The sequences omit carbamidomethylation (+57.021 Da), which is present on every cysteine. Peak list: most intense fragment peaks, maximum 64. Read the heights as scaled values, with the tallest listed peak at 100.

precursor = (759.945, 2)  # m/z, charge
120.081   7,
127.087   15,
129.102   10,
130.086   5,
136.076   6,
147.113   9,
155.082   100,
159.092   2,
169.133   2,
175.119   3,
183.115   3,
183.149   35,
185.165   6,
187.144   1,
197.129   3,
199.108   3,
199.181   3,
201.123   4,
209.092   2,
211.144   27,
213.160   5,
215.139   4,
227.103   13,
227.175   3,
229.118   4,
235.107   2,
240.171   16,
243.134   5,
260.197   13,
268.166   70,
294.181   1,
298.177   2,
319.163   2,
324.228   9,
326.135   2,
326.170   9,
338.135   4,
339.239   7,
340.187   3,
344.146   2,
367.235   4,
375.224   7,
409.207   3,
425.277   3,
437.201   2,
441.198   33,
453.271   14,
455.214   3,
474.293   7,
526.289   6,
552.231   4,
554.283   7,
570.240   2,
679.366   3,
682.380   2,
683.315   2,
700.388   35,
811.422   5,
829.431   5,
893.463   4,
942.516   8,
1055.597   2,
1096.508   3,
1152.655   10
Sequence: (+26.02)-AGLVPIIEPEVDIK
Confidence: 0.90
Mods: an acetaldehyde adduct on the N-terminus
Calculated mass: 1517.8705 Da
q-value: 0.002
Observed mass: 1517.875 Da
Residues the ladder does not order: A1-G2, P9-E10
Labelled peaks:
120.081   7 unassigned,
127.087   15 a2,
129.102   10 y1-H2O,
130.086   5 y1-NH3,
136.076   6 unassigned,
147.113   9 y1,
155.082   100 b2,
159.092   2 unassigned,
169.133   2 int(VP-CO),
175.119   3 unassigned,
183.115   3 unassigned,
183.149   35 int(PI-CO),
185.165   6 int(LV-CO),
187.144   1 unassigned,
197.129   3 int(VP),
199.108   3 int(EP-CO),
199.181   3 int(II-CO),
201.123   4 int(EV-CO),
209.092   2 int(EP-H2O),
211.144   27 int(PI),
213.160   5 int(LV),
215.139   4 int(IE-CO),
227.103   13 int(EP),
227.175   3 int(II),
229.118   4 int(EV),
235.107   2 unassigned,
240.171   16 a3,
243.134   5 int(IE),
260.197   13 y2,
268.166   70 b3,
294.181   1 unassigned,
298.177   2 unassigned,
319.163   2 unassigned,
324.228   9 int(PII),
326.135   2 int(EVD-H2O),
326.170   9 int(PEV),
338.135   4 unassigned,
339.239   7 a4,
340.187   3 int(IEP),
344.146   2 int(EVD),
367.235   4 b4,
375.224   7 y3,
409.207   3 unassigned,
425.277   3 unassigned,
437.201   2 unassigned,
441.198   33 int(PEVD),
453.271   14 int(PIIE),
455.214   3 int(EPEV),
474.293   7 y4,
526.289   6 unassigned,
552.231   4 unassigned,
554.283   7 int(PEVDI),
570.240   2 unassigned,
679.366   3 int(PIIEPE),
682.380   2 y6-H2O,
683.315   2 unassigned,
700.388   35 y6,
811.422   5 y7-H2O,
829.431   5 y7,
893.463   4 unassigned,
942.516   8 y8,
1055.597   2 y9,
1096.508   3 unassigned,
1152.655   10 y10

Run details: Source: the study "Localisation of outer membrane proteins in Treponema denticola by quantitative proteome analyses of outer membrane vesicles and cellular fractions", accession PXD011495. Biological source: Treponema denticola ATCC 35405. Sample details: strain: ATCC 35405. Cleavage enzyme: trypsin. Data were collected with HCD fragmentation on Q Exactive.